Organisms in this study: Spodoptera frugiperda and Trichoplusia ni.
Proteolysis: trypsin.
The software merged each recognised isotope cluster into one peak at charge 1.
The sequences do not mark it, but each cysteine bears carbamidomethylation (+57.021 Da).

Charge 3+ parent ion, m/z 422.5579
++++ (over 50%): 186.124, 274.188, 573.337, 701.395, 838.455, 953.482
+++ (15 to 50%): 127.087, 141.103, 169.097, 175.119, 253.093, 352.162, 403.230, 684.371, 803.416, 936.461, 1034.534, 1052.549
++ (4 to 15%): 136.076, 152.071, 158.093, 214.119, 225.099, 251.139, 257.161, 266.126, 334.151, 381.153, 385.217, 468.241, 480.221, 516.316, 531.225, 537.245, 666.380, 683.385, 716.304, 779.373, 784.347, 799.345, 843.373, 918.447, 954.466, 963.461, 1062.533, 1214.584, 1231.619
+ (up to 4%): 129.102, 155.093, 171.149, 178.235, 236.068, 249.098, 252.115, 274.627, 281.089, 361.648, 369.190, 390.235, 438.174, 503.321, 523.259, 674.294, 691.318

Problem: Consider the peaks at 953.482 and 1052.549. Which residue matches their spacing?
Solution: Subtraction gives 99.067, which matches the residue mass of valine (V) (99.068).

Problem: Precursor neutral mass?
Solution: The expression (m/z − 1.00728) × 3 evaluates to 1264.652 Da.

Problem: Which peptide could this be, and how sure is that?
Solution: NVVDHQGIEVR (confident)

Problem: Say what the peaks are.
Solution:
| m/z | ion |
|---|---|
| 175.119 | y1 |
| 274.188 | y2 |
| 403.230 | y3 |
| 516.316 | y4 |
| 573.337 | y5 |
| 701.395 | y6 |
| 838.455 | y7 |
| 953.482 | y8 |
| 1052.549 | y9 |
| 214.119 | b2 |
| 158.093 | y1-NH3 |
| 257.161 | y2-NH3 |
| 385.217 | y3-H2O |
| 683.385 | y6-H2O |
| 684.371 | y6-NH3 |
| 936.461 | y8-NH3 |
| 468.241 | y8-H2O 2+ |
| 1034.534 | y9-H2O |
| 274.627 | b5-NH3 2+ |
| 186.124 | a2 |
| 225.099 | int. DH-CO |
| 253.093 | int. DH |
| 266.126 | int. HQ |
| 352.162 | int. VDH |
| 381.153 | int. DHQ |
| 438.174 | int. DHQG |
| 480.221 | int. VDHQ |

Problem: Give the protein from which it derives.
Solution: Large ribosomal subunit protein bL19m (LOC113499341, A0A7E5W518, Trichoplusia ni), residues 142 to 152.

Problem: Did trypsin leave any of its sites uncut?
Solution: Count: 0.

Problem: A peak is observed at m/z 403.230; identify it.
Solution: The signal at m/z 403.230 corresponds to y3, namely the last 3 residues (EVR), charge 1+.

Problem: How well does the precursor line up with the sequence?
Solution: Using the theoretical m/z of 422.5581, one obtains an error of -0.4 ppm.